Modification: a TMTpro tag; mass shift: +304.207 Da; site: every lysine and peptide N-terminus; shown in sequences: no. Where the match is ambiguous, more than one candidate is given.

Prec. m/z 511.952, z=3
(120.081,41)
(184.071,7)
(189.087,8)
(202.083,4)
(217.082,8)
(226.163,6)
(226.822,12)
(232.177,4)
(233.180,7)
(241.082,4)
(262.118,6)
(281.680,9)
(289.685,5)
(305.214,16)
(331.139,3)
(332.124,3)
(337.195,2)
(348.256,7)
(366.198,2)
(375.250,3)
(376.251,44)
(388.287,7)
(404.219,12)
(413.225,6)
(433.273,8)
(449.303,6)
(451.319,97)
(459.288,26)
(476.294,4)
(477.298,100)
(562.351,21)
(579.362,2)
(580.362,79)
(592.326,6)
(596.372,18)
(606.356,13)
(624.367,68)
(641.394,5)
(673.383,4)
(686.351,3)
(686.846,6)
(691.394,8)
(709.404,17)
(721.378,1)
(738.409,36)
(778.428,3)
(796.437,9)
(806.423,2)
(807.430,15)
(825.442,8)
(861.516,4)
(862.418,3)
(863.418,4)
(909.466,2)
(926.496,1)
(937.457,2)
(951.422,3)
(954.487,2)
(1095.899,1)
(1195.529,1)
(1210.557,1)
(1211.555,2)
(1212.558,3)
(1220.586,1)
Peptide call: ATFNSEEK
Assignment confidence: firm, 99%
Also possible: none found
PTMs: only the fixed ones
Molecular formula: C55[13C]14H110N12[15N]4O22
Matched intensity: 83%
Backbone bonds with an ion: 7 of 7
Neutral mass: 1532.834 Da
Peak annotations: {"120.08": "Imm-F", "184.07": "NS-H2O internal", "189.09": "SE-CO internal", "202.08": "NS internal", "217.08": "SE internal", "226.16": "y1++", "262.12": "FN internal", "281.68": "y2-H2O++", "305.21": "intact tag", "348.26": "a1", "376.25": "b1", "449.30": "a2", "451.32": "y1", "459.29": "b2-H2O", "477.30": "b2", "562.35": "y2-H2O", "580.36": "y2", "596.37": "a3", "606.36": "b3-H2O", "624.37": "b3", "691.39": "y3-H2O", "709.40": "y3", "721.38": "b4-NH3", "738.41": "b4", "778.43": "y4-H2O", "796.44": "y4", "807.43": "b5-H2O", "825.44": "b5", "926.50": "a6", "937.46": "b6-NH3", "954.49": "b6"}

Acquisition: Digestion of the proteins employed trypsin. Instrument | Orbitrap Fusion Lumos.